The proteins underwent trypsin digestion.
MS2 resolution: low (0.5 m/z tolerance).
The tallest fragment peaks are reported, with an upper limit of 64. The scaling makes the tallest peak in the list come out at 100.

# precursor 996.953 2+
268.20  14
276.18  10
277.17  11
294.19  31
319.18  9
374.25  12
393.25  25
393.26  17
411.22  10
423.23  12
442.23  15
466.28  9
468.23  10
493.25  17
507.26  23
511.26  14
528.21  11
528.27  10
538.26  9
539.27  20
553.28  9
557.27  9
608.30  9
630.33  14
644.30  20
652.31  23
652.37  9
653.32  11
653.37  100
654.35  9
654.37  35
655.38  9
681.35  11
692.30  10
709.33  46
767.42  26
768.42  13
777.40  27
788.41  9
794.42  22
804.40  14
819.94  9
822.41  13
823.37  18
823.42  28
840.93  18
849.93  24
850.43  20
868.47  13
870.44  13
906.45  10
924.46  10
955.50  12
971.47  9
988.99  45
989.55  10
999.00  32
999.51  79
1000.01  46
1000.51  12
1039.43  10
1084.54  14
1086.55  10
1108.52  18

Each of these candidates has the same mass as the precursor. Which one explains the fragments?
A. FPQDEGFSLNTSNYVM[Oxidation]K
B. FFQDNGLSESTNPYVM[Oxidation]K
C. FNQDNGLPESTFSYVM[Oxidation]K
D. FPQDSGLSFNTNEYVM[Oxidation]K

B, peptide FFQDNGLSESTNPYVM[Oxidation]K. Matched b and y ions: 2 for A, 13 for B, 2 for C and 4 for D.

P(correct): 99%
Marked peaks: 653.37 [y5] | 709.33 [b6] | 294.19 [y2] | 767.42 [y6] | 393.25 [y3] | 849.93 [y15++] | 652.31 [b5] | 794.42 [a7] | 539.27 [y4-NH3] | 1108.52 [b10-NH3] | 1084.54 [y9] | 804.40 [b7-H2O] | 868.47 [y7] | 822.41 [b7] | 768.42 [y6 isotope] | 955.50 [y8] | 423.23 [b3] | 681.35 [a6] | 277.17 [b2-H2O or y2-NH3] | 276.18 [y2-H2O] | 692.30 [b6-NH3] | 538.26 [b4] | 654.35 [y5 isotope]